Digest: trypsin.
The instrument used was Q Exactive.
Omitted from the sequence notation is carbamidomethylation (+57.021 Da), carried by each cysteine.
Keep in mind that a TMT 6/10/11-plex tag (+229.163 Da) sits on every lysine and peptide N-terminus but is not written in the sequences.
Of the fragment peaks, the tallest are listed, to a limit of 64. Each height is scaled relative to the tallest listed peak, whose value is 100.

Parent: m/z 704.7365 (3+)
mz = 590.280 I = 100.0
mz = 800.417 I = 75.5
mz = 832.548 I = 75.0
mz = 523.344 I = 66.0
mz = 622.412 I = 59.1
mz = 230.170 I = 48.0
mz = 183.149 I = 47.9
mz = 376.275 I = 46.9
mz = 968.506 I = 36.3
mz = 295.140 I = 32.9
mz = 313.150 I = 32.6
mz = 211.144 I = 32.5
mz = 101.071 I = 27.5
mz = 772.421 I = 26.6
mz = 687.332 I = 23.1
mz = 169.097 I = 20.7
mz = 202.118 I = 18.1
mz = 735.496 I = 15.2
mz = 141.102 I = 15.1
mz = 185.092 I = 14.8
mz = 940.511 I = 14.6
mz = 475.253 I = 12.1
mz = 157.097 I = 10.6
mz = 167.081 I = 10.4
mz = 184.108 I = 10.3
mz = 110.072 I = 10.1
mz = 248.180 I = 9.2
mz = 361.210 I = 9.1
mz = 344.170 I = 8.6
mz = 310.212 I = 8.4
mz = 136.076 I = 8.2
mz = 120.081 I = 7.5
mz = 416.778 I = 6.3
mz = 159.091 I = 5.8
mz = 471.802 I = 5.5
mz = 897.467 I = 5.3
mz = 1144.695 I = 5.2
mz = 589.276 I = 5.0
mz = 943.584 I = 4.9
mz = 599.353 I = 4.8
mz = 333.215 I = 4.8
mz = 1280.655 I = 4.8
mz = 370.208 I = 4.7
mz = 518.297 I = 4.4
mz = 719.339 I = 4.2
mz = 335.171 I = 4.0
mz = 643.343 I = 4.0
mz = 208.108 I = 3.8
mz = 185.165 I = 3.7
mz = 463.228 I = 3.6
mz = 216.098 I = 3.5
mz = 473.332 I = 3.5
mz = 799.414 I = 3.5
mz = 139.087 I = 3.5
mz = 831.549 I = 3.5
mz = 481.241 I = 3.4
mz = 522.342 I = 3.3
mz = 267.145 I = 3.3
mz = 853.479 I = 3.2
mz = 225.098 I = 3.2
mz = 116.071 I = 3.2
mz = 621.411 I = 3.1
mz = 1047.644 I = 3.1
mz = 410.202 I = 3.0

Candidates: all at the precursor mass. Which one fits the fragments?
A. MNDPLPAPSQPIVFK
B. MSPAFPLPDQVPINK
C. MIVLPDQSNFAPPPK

Selected: A, MNDPLPAPSQPIVFK. In terms of matched b and y ions, the counts are 16 for A, 2 for B and 3 for C.

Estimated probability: 99%
Identified fragments:
immonium Q: 101.071
immonium F: 120.081
PA-CO internal: 141.102
PS-CO internal: 157.097
PS-H2O internal: 167.081
PA internal: 169.097
PL-CO internal: 183.149
PS internal: 185.092
PL internal: 211.144
SQ internal: 216.098
intact tag: 230.170
PSQ-H2O internal: 295.140
PIV internal: 310.212
PSQ internal: 313.150
a1: 333.215
b1: 361.210
y1: 376.275
PSQP internal: 410.202
y5(2+): 416.778
b2: 475.253
PAPSQ internal: 481.241
y2: 523.344
b3: 590.280
y3: 622.412
b4: 687.332
y4: 735.496
a5: 772.421
b5: 800.417
y5: 832.548
b6: 897.467
a7: 940.511
y6-NH3: 943.584
b7: 968.506
y7: 1047.644
y8: 1144.695
b10: 1280.655